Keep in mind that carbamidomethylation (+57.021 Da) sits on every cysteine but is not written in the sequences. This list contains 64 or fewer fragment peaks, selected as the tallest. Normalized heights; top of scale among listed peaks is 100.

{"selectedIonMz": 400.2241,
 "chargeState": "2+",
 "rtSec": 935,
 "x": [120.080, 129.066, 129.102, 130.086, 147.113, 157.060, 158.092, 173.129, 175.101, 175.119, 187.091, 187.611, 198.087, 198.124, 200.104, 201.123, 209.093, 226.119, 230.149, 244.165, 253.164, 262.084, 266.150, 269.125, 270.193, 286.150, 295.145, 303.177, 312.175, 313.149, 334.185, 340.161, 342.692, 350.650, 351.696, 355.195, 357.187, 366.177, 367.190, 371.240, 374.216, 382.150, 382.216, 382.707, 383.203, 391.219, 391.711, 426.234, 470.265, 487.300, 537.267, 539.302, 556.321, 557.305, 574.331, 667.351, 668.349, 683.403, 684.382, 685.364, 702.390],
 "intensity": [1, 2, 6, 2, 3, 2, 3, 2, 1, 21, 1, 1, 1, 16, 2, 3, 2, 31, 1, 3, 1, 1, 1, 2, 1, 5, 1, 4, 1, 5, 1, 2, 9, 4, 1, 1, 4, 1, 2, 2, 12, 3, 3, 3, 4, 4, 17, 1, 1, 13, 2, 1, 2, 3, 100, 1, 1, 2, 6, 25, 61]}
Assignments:
y1-NH3+: 158.092
SL-CO internal: 173.129
y1+: 175.119
a2+: 198.124
AQ internal: 200.104
SL internal: 201.123
b2-NH3+: 209.093
b2+: 226.119
y2-NH3+: 286.150
y2+: 303.177
b3+: 313.149
y6-H2O++: 342.692
y6++: 351.696
y3-NH3+: 357.187
y3+: 374.216
p-H2O++: 391.219
p-NH3++: 391.711
b4+: 426.234
y4+: 487.300
y5-H2O+: 556.321
y5-NH3+: 557.305
y5+: 574.331
y6-H2O+: 684.382
y6-NH3+: 685.364
y6+: 702.390
Putative peptide: PQSLAQR [secure]
Modified residues: none
Precursor mass error: -1.4 ppm
Matched intensity: 84%
Cleavages seen: 6 of 6
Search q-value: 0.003
Protein match: LRRCT domain-containing protein (LOC127367924, A0A8C4H426)

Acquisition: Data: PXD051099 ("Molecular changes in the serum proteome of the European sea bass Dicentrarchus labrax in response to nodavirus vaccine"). Organism of origin: Dicentrarchus labrax. Recorded for this sample: material: blood serum. The proteins had been digested by trypsin. The measurements were made on Orbitrap Exploris 480.